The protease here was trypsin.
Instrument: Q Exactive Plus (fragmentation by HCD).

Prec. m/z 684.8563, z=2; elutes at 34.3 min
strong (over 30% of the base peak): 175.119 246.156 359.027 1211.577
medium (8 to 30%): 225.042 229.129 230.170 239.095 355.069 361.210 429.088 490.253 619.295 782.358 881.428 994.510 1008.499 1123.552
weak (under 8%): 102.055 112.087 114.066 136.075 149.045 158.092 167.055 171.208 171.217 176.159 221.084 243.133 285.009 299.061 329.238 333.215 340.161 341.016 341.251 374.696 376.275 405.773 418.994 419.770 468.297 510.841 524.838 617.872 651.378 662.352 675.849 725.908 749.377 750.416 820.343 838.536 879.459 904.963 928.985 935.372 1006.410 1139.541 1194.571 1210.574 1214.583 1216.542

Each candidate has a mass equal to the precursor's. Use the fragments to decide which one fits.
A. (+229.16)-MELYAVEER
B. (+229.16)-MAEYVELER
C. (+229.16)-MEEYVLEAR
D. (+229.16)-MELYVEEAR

Result: C, (+229.16)-MEEYVLEAR. Matched b and y ion counts: 6 for A, 4 for B, 12 for C and 9 for D.

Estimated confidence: almost certain
Fragment matches: 246.156 is y2, 175.119 is y1, 230.170 is whole tag, 881.428 is b5, 1123.552 is b7, 782.358 is b4, 994.510 is b6, 619.295 is b3, 229.129 is y2-NH3, 490.253 is b2, 361.210 is b1, 1008.499 is y8, 158.092 is y1-NH3, 333.215 is a1, 750.416 is y6, 879.459 is y7, 136.075 is imm(Y), 112.087 is imm(R-NH3), 675.849 is prec-H2O^2, 102.055 is imm(E), 243.133 is int LE